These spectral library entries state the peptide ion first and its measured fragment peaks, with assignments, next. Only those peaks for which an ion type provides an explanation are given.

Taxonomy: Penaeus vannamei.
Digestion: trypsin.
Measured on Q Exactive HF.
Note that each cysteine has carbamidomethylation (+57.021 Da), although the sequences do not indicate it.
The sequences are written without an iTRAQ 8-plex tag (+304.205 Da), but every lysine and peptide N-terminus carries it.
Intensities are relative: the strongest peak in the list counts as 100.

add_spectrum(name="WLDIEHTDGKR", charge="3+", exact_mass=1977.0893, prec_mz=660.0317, m_z=np.array([110.072, 159.091, 175.119, 332.722, 463.293, 491.289, 509.288, 604.371, 630.355, 664.440, 719.402, 744.409, 961.523, 1017.569]), relInt=np.array([100, 13, 38, 28, 12, 38, 14, 7, 16, 13, 19, 14, 8, 8]), ann=["imm(H)", "imm(W)", "y1", "y3 2+", "a1", "b1", "y6 2+", "b2", "y8 2+", "y3", "b3", "y10 2+", "b5", "y6"])
Confidence: 0.95

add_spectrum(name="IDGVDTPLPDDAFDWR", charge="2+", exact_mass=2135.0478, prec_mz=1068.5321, m_z=np.array([157.097, 159.091, 175.119, 183.149, 211.144, 213.087, 328.113, 344.171, 361.198, 390.296, 418.290, 476.226, 533.318, 590.339, 689.408, 694.330, 804.436, 809.358, 887.475, 905.485, 1021.437, 1059.519, 1115.617, 1231.574, 1332.623, 1447.643, 1603.749, 1604.742, 1718.772]), relInt=np.array([4, 5, 13, 2, 2, 3, 3, 5, 100, 7, 32, 2, 43, 11, 9, 23, 22, 13, 4, 7, 9, 2, 5, 10, 11, 3, 7, 7, 4]), ann=["int. GV", "imm(W)", "y1", "int. PL-CO", "int. PL", "int. PD", "int. PDD", "y2-NH3", "y2", "a1", "b1", "y3", "b2", "b3", "b4", "y5", "b5", "y6", "b6-H2O", "b6", "y8", "prec-H2O 2+", "b8", "y10", "y11", "y12", "y14", "y14 isotope", "y15"])
Confidence: 0.99